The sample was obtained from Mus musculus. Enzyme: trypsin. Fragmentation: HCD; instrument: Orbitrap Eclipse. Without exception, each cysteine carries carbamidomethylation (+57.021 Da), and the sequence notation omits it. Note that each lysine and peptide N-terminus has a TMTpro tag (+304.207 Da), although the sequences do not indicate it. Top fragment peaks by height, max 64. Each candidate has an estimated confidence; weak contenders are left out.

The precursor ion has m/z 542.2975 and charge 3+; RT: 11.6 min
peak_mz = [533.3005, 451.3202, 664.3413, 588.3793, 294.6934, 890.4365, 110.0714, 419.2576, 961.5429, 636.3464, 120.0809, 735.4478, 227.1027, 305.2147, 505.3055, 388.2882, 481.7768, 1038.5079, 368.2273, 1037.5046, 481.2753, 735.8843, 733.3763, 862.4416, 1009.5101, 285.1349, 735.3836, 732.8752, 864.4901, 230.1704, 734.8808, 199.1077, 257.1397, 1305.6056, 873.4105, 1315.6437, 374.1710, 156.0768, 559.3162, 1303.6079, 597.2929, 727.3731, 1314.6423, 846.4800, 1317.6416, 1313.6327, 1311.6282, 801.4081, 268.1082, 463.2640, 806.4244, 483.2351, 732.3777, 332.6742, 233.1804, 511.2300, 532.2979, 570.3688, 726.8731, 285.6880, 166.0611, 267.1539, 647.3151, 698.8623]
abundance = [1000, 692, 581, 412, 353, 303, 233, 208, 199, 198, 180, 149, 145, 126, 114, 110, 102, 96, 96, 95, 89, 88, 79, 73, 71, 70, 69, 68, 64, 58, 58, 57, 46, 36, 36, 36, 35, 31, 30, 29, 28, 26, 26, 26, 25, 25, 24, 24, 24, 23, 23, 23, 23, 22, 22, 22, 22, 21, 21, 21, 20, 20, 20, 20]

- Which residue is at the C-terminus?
  K = lysine.

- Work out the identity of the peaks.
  {"y1": 451.3202, "y2": 588.3793, "y2++": 294.6934, "y3": 735.4478, "y3++": 368.2273, "y4": 864.4901, "y5": 961.5429, "y5++": 481.2753, "b1": 419.2576, "b2": 533.3005, "b3": 664.3413, "b5": 890.4365, "b6": 1037.5046, "y2-H2O": 570.3688, "y4-H2O": 846.4800, "b3-NH3": 647.3151, "b5-NH3": 873.4105, "a2": 505.3055, "a3": 636.3464, "a5": 862.4416, "a6": 1009.5101, "internal-PE-CO": 199.1077, "internal-PE": 227.1027, "internal-FH-CO": 257.1397, "internal-FH": 285.1349, "internal-PEF": 374.1710, "internal-PEFH": 511.2300, "immonium H": 110.0714, "immonium F": 120.0809, "whole tag": 305.2147, "y5++ 13C": 481.7768, "b6 13C": 1038.5079}

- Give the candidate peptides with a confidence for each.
    NNMPEFHK: 99%